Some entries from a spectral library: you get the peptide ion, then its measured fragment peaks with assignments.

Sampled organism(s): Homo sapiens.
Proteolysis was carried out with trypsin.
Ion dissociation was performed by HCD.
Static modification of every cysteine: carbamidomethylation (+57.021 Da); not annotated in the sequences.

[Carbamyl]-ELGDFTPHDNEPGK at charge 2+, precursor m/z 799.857
	120.081 | 0.142 <immonium F>
	129.102 | 0.251 <y1-H2O>
	136.076 | 0.131
	145.061 | 0.338 <a1>
	147.113 | 0.259 <y1>
	173.056 | 1.000 <b1>
	175.119 | 0.206
	204.134 | 0.171 <y2>
	215.139 | 0.181
	227.176 | 0.252
	235.118 | 0.123 <PH internal>
	258.145 | 0.125 <a2>
	286.140 | 0.664 <b2>
	301.187 | 0.799 <y3>
	345.213 | 0.541
	397.173 | 0.131
	447.208 | 0.264 <y8++>
	455.261 | 0.156
	457.249 | 0.158
	458.189 | 0.172 <b4>
	464.189 | 0.119 <PHDN internal>
	472.287 | 0.196
	496.178 | 0.166 <HDNE internal>
	544.273 | 0.191 <y5>
	593.231 | 0.626 <PHDNE internal>
	659.300 | 0.223 <y6>
	682.424 | 0.416
	769.457 | 0.396
	778.860 | 0.123
	796.360 | 0.282 <y7>
	893.411 | 0.899 <y8>
	906.515 | 0.177
	918.481 | 0.164
	967.494 | 0.218
	968.498 | 0.249
	994.459 | 0.131 <y9>
	1039.538 | 0.143
	1066.544 | 0.191
	1275.640 | 0.126
	1313.577 | 0.266 <y12>
Estimated confidence: high, 99%

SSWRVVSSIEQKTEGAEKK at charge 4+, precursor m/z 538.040
	102.056 | 0.145 <immonium E>
	120.081 | 1.000
	129.066 | 0.232
	129.102 | 0.796 <y1-H2O>
	130.087 | 0.141 <y1-NH3>
	136.076 | 0.222
	147.076 | 0.260 <a2>
	147.113 | 0.211 <y1>
	173.129 | 0.140
	175.071 | 0.273 <b2>
	185.164 | 0.127
	223.108 | 0.156
	275.209 | 0.166 <y2>
	294.666 | 0.196
	300.061 | 0.146
	344.200 | 0.340
	380.204 | 0.147
	478.865 | 0.378
	493.926 | 0.143
	512.047 | 0.075
	544.269 | 0.138
	565.296 | 0.390 <y10-H2O++>
	574.300 | 0.244 <y10++>
	578.785 | 0.076
	599.786 | 0.085
	608.297 | 0.318
	616.319 | 0.314 <b5>
	630.847 | 0.078 <y11++>
	635.696 | 0.144
	653.020 | 0.078
	657.832 | 0.334
	659.023 | 0.442 <y17+++>
	674.357 | 0.196 <y12++>
	688.038 | 0.296 <y18+++>
	715.382 | 0.078 <b6>
	717.875 | 0.648 <y13++>
	731.367 | 0.338
	759.395 | 0.081
	804.896 | 0.077
	840.413 | 0.177
Estimated confidence: high, 99%